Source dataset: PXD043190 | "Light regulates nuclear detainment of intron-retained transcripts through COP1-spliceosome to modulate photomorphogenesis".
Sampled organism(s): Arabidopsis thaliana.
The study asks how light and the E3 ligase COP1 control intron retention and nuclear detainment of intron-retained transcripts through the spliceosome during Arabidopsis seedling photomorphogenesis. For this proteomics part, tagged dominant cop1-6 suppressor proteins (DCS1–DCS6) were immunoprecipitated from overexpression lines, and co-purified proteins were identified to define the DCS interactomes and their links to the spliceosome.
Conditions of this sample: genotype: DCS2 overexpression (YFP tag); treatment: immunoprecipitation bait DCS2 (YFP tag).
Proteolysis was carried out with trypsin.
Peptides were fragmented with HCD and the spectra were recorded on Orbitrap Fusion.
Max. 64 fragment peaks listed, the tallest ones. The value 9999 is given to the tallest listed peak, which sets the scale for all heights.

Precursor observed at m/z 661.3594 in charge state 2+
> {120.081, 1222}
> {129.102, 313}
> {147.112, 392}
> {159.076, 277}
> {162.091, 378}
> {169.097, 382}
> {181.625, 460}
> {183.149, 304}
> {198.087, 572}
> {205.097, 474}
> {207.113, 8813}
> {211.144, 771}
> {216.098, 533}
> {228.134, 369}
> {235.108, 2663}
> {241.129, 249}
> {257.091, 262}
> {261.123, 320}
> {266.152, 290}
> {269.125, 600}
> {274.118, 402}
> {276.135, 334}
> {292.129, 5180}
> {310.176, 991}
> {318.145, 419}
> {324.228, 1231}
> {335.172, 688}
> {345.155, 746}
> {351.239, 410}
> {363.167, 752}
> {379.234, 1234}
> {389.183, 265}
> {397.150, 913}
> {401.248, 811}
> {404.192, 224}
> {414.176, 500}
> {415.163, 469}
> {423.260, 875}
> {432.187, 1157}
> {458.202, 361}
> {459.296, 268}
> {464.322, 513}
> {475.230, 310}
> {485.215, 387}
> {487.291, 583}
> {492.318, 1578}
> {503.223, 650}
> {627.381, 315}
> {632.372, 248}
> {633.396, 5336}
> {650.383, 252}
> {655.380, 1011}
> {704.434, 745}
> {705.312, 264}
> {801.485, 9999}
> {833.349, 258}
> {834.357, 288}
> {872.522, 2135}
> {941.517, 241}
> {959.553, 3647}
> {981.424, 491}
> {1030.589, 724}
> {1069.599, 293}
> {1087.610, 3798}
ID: SFGASAPAPLLYK (prob. 99%)
Modified residues: none | Theoretical neutral mass: 1320.7078 Da | Mass error: -2.7 ppm | Share of listed intensity explained: 86% | Backbone bonds with an ion: 10 of 12 | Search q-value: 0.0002 | Peptide ends: one end was not made by the enzyme | Order taken from the database: S1-F2, P9-L10
Fragment ions: y1+ (147.112); y2+ (310.176); y3+ (423.260); y5+ (633.396); y6+ (704.434); y7+ (801.485); y7++ (401.248); y8+ (872.522); y9+ (959.553); y10+ (1030.589); y11+ (1087.610); b2+ (235.108); b3+ (292.129); b4+ (363.167); y1-H2O+ (129.102); y11-H2O+ (1069.599); b3-H2O+ (274.118); b4-H2O+ (345.155); b5-H2O+ (432.187); b6-H2O+ (503.223); a2+ (207.113); a4+ (335.172); AS internal (159.076); AP internal (169.097); PL-CO internal (183.149); GAS-H2O internal (198.087); FG internal (205.097); PL internal (211.144); GAS internal (216.098); PAP internal (266.152); FGA internal (276.135); PLL internal (324.228); PAPL internal (379.234); PLLY internal (487.291); PAPLL internal (492.318); PAPLLY internal (655.380); imm F (120.081)